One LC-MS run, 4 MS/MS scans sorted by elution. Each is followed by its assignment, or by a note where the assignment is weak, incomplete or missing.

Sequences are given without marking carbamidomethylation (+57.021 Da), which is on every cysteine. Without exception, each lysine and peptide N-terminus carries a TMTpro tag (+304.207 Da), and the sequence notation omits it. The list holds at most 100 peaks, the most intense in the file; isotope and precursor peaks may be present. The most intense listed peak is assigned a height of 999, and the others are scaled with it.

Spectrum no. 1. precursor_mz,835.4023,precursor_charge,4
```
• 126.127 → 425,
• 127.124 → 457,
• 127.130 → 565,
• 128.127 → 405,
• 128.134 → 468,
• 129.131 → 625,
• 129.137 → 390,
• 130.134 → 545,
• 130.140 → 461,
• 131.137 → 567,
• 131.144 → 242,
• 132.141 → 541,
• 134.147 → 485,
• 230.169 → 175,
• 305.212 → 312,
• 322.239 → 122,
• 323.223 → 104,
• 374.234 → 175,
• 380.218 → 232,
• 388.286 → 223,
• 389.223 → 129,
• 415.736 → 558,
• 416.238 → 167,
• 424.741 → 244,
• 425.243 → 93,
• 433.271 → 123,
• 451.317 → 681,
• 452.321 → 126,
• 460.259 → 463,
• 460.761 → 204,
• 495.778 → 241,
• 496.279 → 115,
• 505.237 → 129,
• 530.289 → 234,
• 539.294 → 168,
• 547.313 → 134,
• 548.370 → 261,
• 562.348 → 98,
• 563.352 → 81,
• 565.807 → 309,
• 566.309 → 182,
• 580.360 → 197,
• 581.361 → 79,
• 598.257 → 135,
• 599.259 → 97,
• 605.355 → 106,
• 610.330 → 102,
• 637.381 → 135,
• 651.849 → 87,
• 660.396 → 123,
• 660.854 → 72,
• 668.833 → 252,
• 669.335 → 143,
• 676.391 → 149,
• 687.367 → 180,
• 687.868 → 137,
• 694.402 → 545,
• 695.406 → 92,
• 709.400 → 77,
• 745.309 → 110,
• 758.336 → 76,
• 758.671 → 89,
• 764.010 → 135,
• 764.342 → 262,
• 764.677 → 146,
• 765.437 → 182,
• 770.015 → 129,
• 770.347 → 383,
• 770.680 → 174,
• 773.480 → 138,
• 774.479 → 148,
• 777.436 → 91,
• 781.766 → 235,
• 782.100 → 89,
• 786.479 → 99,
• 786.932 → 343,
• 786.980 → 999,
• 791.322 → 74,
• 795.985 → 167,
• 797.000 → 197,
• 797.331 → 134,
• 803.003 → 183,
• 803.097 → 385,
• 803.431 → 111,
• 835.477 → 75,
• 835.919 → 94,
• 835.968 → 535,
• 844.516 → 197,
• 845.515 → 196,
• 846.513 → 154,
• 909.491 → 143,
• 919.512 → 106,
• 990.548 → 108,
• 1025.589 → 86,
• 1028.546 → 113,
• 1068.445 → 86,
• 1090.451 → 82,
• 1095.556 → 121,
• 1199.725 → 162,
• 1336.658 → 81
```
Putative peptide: ASAAATAAAS[+79.9663]AATAASAASGSPGSGEGSAGGEK
P(correct): 65%
Lower-ranked matches: ASAAATAAASAATAASAASGS[+79.9663]PGSGEGSAGGEK 10%; ASAAATAAASAAT[+79.9663]AASAASGSPGSGEGSAGGEK 5%
The fragments leave the site open.
Peak assignments, assuming the first: reporter (126.127), reporter (127.124), reporter (127.130), reporter (128.127), reporter (128.134), reporter (129.131), reporter (129.137), reporter (130.134), reporter (130.140), reporter (131.137), reporter (131.144), reporter (132.141), reporter (134.147), tag ion (305.212), y1 (451.317), y1 iso1 (452.321), y2-18 (562.348), y2 (580.360), y2 iso1 (581.361), b4 (605.355), y3 (637.381), y12^2 (668.833), y12^2 iso1 (669.335), b5 (676.391), y4 (694.402), y4 iso1 (695.406), y5 (765.437), b6 (777.436), y7 (909.491), b8 (919.512), b9 (990.548), y9 (1095.556), y12 (1336.658)

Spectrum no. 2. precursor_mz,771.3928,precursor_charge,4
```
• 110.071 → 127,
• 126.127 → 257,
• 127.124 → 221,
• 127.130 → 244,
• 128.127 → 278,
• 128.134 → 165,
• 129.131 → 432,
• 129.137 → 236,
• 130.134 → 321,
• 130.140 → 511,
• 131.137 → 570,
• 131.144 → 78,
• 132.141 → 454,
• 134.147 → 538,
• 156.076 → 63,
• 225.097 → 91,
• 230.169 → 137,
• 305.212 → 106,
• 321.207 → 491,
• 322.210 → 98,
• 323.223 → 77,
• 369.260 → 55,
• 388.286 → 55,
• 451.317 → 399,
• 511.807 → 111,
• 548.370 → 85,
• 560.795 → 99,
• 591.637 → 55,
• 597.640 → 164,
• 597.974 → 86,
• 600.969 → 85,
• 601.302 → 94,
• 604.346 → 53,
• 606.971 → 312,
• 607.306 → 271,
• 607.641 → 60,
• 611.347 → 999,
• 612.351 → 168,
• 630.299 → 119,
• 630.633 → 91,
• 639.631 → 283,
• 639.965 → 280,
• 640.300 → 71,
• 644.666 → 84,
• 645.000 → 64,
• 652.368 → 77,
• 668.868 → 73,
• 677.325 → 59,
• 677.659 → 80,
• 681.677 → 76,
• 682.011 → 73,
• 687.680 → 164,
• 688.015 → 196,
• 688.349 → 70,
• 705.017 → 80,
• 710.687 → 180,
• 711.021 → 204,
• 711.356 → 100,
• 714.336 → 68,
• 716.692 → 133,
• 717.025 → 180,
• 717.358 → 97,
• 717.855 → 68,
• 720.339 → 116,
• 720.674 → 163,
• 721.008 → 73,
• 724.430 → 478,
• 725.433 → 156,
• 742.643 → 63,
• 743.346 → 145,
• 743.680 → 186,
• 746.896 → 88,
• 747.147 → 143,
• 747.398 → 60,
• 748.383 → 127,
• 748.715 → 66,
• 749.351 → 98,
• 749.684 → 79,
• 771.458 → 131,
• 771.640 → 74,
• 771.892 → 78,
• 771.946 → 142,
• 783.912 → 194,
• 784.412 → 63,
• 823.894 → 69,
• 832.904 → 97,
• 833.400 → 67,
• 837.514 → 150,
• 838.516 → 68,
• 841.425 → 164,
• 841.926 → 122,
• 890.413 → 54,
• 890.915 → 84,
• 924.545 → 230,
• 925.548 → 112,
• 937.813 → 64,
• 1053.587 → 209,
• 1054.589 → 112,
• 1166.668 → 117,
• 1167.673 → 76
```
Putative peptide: KTS[+79.9663]DANETEDHLESLICK
P(correct): 75%
Lower-ranked matches: KT[+79.9663]SDANETEDHLESLICK 25%
The fragments leave the site open.
Peak assignments, assuming the first: imm. H (110.071), reporter (126.127), reporter (127.124), reporter (127.130), reporter (128.127), reporter (128.134), reporter (129.131), reporter (129.137), reporter (130.134), reporter (130.140), reporter (131.137), reporter (131.144), reporter (132.141), reporter (134.147), tag ion (305.212), b1^2 (369.260), y1 (451.317), b4-98^2 (511.807), b4^2 (560.795), b6-98^2 (604.346), y2 (611.347), y2 iso1 (612.351), b11^3 (639.631), b11^3 iso1 (639.965), b11^3 iso2 (640.300), y8^2 (652.368), b7-98^2 (668.868), b12^3 (677.325), b12^3 iso1 (677.659), b13^3 (720.339), b13^3 iso1 (720.674), b13^3 iso2 (721.008), y3 (724.430), y3 iso1 (725.433), precursor-98^4 (746.896), precursor-98^4 iso1 (747.147), precursor-98^4 iso2 (747.398), b14^3 (749.351), b14^3 iso1 (749.684), b9-98^2 (783.912), b9-98^2 iso1 (784.412), b9-18^2 (823.894), b9^2 (832.904), b9^2 iso1 (833.400), y4 (837.514), y4 iso1 (838.516), b10-98^2 (841.425), b10-98^2 iso1 (841.926), b10^2 (890.413), b10^2 iso1 (890.915), y5 (924.545), y5 iso1 (925.548), y6 (1053.587), y6 iso1 (1054.589), y7 (1166.668), y7 iso1 (1167.673)

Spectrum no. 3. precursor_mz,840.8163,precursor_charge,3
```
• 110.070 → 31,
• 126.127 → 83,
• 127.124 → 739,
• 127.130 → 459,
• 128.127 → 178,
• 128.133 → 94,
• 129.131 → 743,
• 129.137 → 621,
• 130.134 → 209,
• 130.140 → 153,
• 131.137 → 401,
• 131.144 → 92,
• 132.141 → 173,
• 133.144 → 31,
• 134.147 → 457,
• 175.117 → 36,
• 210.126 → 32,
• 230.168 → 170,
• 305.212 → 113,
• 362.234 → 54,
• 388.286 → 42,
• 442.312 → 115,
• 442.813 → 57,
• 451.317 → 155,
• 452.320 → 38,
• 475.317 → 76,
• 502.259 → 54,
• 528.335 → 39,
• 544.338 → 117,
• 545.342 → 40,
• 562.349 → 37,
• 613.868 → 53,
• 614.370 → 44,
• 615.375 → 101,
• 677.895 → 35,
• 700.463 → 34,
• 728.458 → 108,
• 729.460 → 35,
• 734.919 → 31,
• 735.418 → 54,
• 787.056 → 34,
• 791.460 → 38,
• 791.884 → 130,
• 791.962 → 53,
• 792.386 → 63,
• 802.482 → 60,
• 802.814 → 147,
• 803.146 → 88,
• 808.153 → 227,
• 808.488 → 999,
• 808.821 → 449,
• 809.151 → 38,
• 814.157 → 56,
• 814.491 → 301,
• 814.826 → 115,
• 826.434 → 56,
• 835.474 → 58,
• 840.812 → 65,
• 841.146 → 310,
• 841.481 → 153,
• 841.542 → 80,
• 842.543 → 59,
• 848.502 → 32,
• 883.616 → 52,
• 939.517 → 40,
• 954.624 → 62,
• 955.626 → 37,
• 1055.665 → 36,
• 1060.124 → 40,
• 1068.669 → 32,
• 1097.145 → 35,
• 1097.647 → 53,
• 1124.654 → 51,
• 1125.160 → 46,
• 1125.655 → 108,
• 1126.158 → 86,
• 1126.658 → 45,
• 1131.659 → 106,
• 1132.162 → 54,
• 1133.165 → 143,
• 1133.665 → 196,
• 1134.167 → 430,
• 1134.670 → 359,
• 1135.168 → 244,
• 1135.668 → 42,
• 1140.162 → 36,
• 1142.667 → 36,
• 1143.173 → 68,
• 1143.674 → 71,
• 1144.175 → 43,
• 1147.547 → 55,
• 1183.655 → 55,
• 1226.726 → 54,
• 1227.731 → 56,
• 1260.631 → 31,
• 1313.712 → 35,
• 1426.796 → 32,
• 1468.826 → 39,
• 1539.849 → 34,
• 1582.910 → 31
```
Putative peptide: GIS[+79.9663]ALLLNQGNGDKK
P(correct): 98%
Modifications: phosphorylation on S3 | Elemental formula: C89[13C]21H190N23[15N]6O34P | Cleavages seen: 10 of 14 | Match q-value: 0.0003 | Stretches of unproven order: S3-L5, G10-N11, G12-D13
Peak assignments: reporter (126.127), reporter (127.124), reporter (127.130), reporter (128.127), reporter (128.133), reporter (129.131), reporter (129.137), reporter (130.134), reporter (130.140), reporter (131.137), reporter (131.144), reporter (132.141), reporter (133.144), reporter (134.147), tag ion (305.212), b1 (362.234), y2^2 (442.312), y2^2 iso1 (442.813), y1 (451.317), y1 iso1 (452.320), b2 (475.317), y4^2 (528.335), b3-98 (544.338), b3-98 iso1 (545.342), y6^2 (613.868), y6^2 iso1 (614.370), b4-98 (615.375), y7^2 (677.895), b5-98 (728.458), b5-98 iso1 (729.460), y8^2 (734.919), y8^2 iso1 (735.418), y9^2 (791.460), y9^2 iso1 (791.962), precursor-98^3 (808.153), b5 (826.434), precursor^3 (840.812), y2 (883.616), b6 (939.517), b7-98 (954.624), b7-98 iso1 (955.626), y4 (1055.665), b8-98 (1068.669), y6 (1226.726), y6 iso1 (1227.731), y8 (1468.826)

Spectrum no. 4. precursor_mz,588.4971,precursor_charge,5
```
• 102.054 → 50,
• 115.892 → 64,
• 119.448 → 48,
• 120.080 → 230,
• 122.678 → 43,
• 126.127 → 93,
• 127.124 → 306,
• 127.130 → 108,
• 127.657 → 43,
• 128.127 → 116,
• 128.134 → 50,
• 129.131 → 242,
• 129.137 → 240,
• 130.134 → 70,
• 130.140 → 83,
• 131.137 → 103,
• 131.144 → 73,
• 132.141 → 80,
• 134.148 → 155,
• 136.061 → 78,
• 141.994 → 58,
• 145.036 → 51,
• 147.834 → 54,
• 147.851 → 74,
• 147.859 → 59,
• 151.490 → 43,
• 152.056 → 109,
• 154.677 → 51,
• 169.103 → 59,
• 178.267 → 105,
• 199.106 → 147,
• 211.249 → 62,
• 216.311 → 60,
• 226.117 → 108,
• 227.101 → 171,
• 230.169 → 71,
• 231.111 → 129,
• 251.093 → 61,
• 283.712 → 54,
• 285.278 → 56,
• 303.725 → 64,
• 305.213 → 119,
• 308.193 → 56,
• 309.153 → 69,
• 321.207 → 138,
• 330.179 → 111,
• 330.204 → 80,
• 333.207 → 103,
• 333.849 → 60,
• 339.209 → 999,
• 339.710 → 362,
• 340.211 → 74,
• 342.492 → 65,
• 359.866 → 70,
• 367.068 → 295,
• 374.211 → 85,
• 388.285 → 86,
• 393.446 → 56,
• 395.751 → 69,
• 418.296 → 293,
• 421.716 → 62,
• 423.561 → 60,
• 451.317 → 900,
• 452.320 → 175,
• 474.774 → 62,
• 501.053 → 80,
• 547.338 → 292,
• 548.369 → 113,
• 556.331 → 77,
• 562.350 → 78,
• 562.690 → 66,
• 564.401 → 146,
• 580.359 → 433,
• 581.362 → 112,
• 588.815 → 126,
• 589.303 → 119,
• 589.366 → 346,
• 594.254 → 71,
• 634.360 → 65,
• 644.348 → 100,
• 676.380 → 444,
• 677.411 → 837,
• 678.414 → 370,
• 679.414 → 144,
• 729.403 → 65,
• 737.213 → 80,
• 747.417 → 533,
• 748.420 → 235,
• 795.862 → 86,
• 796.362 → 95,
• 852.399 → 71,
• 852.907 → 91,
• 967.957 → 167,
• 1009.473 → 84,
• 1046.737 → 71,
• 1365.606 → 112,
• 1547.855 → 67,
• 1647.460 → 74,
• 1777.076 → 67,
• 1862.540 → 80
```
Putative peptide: IEEAM[+15.9949]DGSET[+79.9663]PQLFTVLPEK
P(correct): 50%
Lower-ranked matches: IEEAM[+15.9949]DGS[+79.9663]ETPQLFTVLPEK 45%
The fragments leave the site open.
Peak assignments, assuming the first: imm. E (102.054), imm. F (120.080), reporter (126.127), reporter (127.124), reporter (127.130), reporter (128.127), reporter (128.134), reporter (129.131), reporter (129.137), reporter (130.134), reporter (130.140), reporter (131.137), reporter (131.144), reporter (132.141), reporter (134.148), PE-28 internal (199.106), PQ internal (226.117), PE internal (227.101), tag ion (305.213), y3-18^2 (330.204), y3^2 (339.209), y3^2 iso1 (339.710), y3^2 iso2 (340.211), y4^2 (395.751), b1 (418.296), y1 (451.317), y1 iso1 (452.320), b2 (547.338), y2-18 (562.350), y2 (580.359), y2 iso1 (581.362), b3 (676.380), y3 (677.411), y3 iso1 (678.414), y3 iso2 (679.414), b4-18 (729.403), b4 (747.417), b4 iso1 (748.420), b6 (1009.473), b10-98 (1365.606)

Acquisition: The sample: fraction: 1. The digestion used trypsin. MS/MS fragmentation: HCD.